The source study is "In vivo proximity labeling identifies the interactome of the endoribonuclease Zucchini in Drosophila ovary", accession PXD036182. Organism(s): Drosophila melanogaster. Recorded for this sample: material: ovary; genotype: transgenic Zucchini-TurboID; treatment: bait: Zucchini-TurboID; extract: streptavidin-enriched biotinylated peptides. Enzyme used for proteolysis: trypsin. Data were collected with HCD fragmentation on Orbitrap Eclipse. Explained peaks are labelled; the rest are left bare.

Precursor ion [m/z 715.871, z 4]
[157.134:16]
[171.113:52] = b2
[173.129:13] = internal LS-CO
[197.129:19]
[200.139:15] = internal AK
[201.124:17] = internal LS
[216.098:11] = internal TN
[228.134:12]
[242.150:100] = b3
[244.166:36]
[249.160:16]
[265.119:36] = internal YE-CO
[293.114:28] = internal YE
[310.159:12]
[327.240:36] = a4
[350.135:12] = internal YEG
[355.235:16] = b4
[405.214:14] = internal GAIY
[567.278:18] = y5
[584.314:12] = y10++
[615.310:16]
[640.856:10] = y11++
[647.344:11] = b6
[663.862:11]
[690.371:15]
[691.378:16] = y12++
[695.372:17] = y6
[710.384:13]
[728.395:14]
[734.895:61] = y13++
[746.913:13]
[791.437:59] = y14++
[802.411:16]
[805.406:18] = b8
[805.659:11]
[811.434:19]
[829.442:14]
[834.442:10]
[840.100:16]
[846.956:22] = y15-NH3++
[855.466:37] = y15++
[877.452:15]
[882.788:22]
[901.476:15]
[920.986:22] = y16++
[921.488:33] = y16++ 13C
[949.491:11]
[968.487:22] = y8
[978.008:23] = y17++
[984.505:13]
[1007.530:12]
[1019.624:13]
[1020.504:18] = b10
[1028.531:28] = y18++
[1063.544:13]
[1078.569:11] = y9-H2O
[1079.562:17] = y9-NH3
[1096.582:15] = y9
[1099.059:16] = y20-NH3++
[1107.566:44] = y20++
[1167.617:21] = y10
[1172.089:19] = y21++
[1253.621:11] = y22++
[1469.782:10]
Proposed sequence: IGAIYEGTTNMQLSTIAKC(cam)IKKDYAA
ID confidence: secure, 99%
Not ruled out: n/a
Mods: carbamidomethylation on C19; Molecular formula: C125H206N32O40S2; Theoretical neutral mass: 2859.4511 Da; Matched intensity: 70%; Bond coverage: 18 of 25; Measured neutral mass: 2859.455 Da